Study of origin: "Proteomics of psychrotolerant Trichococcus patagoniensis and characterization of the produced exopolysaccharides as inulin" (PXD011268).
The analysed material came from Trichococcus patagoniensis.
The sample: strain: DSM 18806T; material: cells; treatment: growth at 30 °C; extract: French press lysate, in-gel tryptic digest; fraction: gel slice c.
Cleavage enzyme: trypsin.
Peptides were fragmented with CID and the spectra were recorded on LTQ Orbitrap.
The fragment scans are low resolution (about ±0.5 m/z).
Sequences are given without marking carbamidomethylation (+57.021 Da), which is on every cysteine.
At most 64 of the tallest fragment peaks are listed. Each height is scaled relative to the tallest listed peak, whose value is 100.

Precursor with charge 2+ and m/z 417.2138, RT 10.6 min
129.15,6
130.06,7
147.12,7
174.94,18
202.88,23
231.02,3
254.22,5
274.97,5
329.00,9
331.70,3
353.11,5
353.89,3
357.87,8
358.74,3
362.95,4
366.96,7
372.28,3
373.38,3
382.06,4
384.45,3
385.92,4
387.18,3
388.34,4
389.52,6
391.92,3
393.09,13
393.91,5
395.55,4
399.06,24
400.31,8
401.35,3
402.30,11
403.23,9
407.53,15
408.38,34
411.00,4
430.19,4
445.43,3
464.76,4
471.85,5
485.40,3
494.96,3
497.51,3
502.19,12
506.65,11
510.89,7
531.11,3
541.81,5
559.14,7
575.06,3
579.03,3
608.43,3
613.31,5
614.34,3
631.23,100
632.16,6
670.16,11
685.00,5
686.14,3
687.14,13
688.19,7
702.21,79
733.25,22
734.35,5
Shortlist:
1. MAENLQK (confident)
Mods: none
Molecular formula: C34H60N10O12S
Calculated mass: 832.4113 Da
Matched intensity: 53%
Cleavages seen: 5 of 6
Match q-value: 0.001
Peak assignments: {"147.12": "y1", "174.94": "a2", "202.88": "b2", "274.97": "y2", "408.38": "precursor-H2O^2", "502.19": "y4", "559.14": "b5", "613.31": "y5-H2O", "631.23": "y5", "632.16": "y5 iso1", "670.16": "b6-NH3", "687.14": "b6", "688.19": "b6 iso1", "702.21": "y6"}